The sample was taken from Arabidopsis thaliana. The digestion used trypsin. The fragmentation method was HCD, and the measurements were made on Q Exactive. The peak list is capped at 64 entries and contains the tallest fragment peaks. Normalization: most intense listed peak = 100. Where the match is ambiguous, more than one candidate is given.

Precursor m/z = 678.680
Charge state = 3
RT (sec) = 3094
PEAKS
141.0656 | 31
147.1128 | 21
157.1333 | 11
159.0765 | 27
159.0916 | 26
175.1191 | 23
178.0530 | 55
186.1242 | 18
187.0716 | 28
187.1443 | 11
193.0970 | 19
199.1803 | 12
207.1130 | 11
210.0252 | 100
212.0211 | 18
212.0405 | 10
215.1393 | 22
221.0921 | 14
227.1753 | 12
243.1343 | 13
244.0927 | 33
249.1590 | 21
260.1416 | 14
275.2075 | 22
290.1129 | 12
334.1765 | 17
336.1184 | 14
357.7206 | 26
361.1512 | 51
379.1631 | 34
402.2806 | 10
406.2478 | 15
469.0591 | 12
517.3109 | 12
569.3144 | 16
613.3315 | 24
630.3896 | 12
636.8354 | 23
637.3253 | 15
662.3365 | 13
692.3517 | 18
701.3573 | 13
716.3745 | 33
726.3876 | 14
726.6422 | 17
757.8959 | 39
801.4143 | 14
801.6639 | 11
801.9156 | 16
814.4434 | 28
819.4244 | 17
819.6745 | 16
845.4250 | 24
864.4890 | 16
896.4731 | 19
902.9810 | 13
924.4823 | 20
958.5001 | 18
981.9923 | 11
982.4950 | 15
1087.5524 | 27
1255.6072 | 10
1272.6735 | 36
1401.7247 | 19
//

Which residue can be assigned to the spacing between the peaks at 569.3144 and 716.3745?
Measured gap 147.0601 versus residue mass 147.0684: a match to phenylalanine (F).

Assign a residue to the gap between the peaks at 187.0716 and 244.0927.
That is a gap of 57.0211, so it matches glycine (G) (residue mass 57.0215).

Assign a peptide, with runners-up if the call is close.
1. ADGYILEGKELEFYMKK (confidence 99%)

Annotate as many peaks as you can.
147.1128 y1
159.0765 a2
187.0716 b2
244.0927 b3
275.2075 y2
334.1765 int. GYI
336.1184 int. DGY
406.2478 y3
569.3144 y4
636.8354 y10(2+)
692.3517 y11-H2O(2+)
701.3573 y11(2+)
716.3745 y5
757.8959 y12(2+)
814.4434 y13(2+)
845.4250 y6
924.4823 y15(2+)
958.5001 y7
981.9923 y16(2+)
982.4950 y16(2+) isotope
1087.5524 y8
1272.6735 y10
1401.7247 y11

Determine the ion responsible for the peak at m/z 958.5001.
Ion y7 is the peak at m/z 958.5001: the last 7 residues (LEFYMKK), charge 1+.